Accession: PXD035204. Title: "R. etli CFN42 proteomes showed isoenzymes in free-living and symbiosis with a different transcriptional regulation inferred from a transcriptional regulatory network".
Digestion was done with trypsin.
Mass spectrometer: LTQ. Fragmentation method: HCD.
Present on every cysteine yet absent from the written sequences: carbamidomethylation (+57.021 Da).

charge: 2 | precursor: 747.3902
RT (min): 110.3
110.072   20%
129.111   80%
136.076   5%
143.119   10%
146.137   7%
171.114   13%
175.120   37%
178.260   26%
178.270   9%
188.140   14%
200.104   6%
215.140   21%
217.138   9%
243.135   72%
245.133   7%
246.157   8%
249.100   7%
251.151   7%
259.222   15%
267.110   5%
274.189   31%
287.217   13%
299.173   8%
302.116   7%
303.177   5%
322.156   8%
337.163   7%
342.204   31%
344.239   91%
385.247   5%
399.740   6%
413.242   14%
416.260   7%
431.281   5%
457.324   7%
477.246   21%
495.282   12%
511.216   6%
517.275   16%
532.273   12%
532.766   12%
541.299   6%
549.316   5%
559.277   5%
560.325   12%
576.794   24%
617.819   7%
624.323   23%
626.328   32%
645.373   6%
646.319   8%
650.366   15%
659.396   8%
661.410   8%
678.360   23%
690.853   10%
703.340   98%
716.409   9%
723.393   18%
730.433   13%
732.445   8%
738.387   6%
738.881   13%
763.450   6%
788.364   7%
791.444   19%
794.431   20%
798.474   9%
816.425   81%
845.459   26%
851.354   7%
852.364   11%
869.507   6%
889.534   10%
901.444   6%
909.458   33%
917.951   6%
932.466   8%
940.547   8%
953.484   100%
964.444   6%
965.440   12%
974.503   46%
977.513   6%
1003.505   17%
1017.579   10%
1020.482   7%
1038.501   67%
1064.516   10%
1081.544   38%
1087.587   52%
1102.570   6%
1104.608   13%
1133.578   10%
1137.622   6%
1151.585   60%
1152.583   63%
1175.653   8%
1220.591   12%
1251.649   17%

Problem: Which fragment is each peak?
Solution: 175.12 (y1 +R) | 274.19 (y2 +V) | 517.28 (y4 +NE) | 646.32 (y5 +E) | 703.34 (y6 +G) | 816.43 (y7 +L) | 953.48 (y8 +H) | 477.25 (y8++) | 1081.54 (y9 +Q) | 1152.58 (y10 +A) | 576.79 (y10++) | 1251.65 (y11 +V) | 626.33 (y11++) | 690.85 (y12++ +E) | 243.14 (b2 +LE) | 342.20 (b3 +V) | 413.24 (b4 +A) | 541.30 (b5 +Q) | 678.36 (b6 +H) | 791.44 (b7 +L) | 977.51 (b9 +GE) | 1220.59 (b11 +NE) | 1064.52 (y9-NH3) | 532.27 (y9-H2O++) | 532.77 (y9-NH3++) | 617.82 (y11-NH3++) | 215.14 (a2) | 385.25 (a4) | 650.37 (a6) | 763.45 (a7) | 738.39 (parent-H2O++) | 738.88 (parent-NH3++) | 143.12 (int VA-CO) | 171.11 (int VA) | 200.10 (int AQ) | 251.15 (int HL) | 299.17 (int VAQ) | 337.16 (int AQH) | 110.07 (imm(H))

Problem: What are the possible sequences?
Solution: LEVAQHLGENEVR
Est. probability: 0.99

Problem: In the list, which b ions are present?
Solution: b2, b3, b4, b5, b6, b7, b9 and b11.

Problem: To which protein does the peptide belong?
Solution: ATP synthase subunit beta (atpD, Q2K3H0), residues 46 to 58.